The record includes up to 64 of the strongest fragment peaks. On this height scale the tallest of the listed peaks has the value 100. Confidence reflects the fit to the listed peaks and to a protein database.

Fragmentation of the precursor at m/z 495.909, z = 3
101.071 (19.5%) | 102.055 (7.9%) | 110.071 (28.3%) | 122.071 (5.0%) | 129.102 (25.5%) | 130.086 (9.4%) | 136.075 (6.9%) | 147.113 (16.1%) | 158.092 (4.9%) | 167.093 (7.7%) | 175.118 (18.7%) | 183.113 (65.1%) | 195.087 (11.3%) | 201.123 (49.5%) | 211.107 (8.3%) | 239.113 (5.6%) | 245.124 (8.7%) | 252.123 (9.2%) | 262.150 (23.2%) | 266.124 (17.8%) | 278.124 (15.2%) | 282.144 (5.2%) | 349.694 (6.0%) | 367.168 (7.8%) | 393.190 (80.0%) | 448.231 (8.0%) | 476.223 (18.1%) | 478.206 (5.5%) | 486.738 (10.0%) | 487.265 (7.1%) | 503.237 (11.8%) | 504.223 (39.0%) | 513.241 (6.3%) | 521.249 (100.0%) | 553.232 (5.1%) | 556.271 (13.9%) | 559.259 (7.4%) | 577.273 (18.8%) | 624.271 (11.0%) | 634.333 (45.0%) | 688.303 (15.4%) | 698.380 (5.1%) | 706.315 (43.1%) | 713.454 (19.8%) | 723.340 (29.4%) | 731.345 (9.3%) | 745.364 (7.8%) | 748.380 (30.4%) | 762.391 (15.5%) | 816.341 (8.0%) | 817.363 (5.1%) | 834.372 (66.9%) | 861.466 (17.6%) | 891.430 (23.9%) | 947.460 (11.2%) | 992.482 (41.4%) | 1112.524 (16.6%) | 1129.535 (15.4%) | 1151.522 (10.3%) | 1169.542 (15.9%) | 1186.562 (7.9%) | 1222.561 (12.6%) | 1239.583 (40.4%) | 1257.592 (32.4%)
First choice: EVAGHTEQLQMSR
Confidence: near certain, 99%
Modifications: none | Chemical formula: C60H100N20O22S | Calculated monoisotopic mass: 1484.7042 Da | Cleavages seen: 11 of 12 | Order taken from the database: E1-V2
Peak identities:
175.118	y1
262.150	y2
393.190	y3
521.249	y4
634.333	y5
762.391	y6
891.430	y7
992.482	y8
1129.535	y9
1186.562	y10
1257.592	y11
158.092	y1-NH3
245.124	y2-NH3
503.237	y4-H2O
504.223	y4-NH3
252.123	y4-H2O++
745.364	y6-NH3
556.271	y9-H2O++
1169.542	y10-NH3
1239.583	y11-H2O
211.107	b2-H2O
282.144	b3-H2O
476.223	b5-H2O
577.273	b6-H2O
706.315	b7-H2O
834.372	b8-H2O
947.460	b9-H2O
102.055	a1
201.123	a2
167.093	internal GH-CO
195.087	internal GH
239.113	internal HT
266.124	internal AGH
101.071	Q immonium
110.071	H immonium

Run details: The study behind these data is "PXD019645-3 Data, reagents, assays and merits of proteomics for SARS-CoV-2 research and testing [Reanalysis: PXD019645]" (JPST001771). Sample details: material: cells. Proteins were proteolysed with trypsin. Spectra from Orbitrap Fusion Lumos.